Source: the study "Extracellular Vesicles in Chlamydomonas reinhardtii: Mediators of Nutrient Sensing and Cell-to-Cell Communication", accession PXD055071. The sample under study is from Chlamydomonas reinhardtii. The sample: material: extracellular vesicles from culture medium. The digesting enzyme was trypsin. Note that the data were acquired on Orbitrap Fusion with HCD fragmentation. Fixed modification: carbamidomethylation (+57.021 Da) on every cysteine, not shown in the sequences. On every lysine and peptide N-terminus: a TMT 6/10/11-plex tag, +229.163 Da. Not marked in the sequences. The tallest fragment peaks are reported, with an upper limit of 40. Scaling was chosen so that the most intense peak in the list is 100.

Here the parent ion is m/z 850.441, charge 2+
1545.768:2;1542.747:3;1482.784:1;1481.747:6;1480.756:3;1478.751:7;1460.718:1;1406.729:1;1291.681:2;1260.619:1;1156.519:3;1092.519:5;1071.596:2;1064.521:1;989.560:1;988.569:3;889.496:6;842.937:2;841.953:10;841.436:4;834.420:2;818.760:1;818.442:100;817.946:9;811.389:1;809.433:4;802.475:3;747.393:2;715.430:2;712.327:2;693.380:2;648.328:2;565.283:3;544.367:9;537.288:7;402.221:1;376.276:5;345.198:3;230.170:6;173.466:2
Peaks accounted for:
376.276 → y1 +K
544.367 → y3 +PA
715.430 → y5 +GN
802.475 → y6 +S
889.496 → y7 +S
988.569 → y8 +V
345.198 → b1 +D
402.221 → b2 +G
565.283 → b3 +Y
712.327 → b4 +M(ox)
811.389 → b5 +V
1156.519 → b9
1071.596 → y9-64
1291.681 → y11-64
747.393 → b5-64
834.420 → b6-64
1092.519 → b9-64
537.288 → a3
818.442 → parent-64^2+
841.436 → parent-18^2+
230.170 → intact tag
Assignment: DGYM(ox)VSSGNPAK
Estimated confidence: very high
PTMs: oxidation on M4 | Molecular formula: C67[13C]8H120N16[15N]2O24S | Intensity explained: 74% | Bond coverage: 9 of 11 | Protein match: 40S ribosomal protein S3 (CHLRE_02g102250v5, A0A2K3E2C7) | Protein positions: 111-122 | Species: Chlamydomonas reinhardtii | Neutral mass: 1698.867 Da | Order taken from the database: G8-N9, P10-A11